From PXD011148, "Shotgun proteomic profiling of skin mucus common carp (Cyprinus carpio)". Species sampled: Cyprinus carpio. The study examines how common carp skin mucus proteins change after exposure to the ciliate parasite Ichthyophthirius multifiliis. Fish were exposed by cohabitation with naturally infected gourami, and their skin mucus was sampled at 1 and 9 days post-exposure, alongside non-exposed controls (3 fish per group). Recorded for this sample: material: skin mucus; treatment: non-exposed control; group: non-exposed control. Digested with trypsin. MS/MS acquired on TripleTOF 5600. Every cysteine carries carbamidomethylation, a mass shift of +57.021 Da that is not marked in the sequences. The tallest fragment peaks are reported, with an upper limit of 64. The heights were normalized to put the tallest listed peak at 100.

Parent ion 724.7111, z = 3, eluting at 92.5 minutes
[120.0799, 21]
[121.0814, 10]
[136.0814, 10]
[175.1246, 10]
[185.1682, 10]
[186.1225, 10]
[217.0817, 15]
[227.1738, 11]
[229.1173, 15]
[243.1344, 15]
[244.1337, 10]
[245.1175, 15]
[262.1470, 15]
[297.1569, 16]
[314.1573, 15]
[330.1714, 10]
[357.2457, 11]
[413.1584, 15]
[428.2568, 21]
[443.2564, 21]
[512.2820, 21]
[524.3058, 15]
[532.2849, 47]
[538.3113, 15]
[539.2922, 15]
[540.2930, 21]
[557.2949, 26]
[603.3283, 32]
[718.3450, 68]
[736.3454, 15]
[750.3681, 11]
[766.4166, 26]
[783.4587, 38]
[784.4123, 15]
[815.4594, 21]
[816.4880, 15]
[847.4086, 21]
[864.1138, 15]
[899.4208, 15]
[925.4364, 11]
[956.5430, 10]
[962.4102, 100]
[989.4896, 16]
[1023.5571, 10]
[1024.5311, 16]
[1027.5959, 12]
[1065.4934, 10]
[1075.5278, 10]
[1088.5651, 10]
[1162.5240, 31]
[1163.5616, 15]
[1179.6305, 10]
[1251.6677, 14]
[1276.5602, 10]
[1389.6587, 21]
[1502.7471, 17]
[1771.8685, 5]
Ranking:
1) ILNSLELLNSLDEDAAQASR: confident
Modified residues: none
Matched intensity: 43%
Protein: Periplakin (LOC109045331, A0A8C2CLS7)
Taxon: Cyprinus carpio
Order not fixed by the main ion series: N3-S4, L5-E6, S10-L11, D12-E13, A16-A18, S19-R20
Explained peaks: y9 (962.4102); y7 (718.3450); y5 (532.2849); b7 (783.4587); y6 (603.3283); y11 (1162.5240); b4 (428.2568); y13 (1389.6587); y14 (1502.7471); int. LE (243.1344); int. LD (229.1173); y2 (262.1470); b5-NH3 (524.3058); b2 (227.1738); y12 (1276.5602)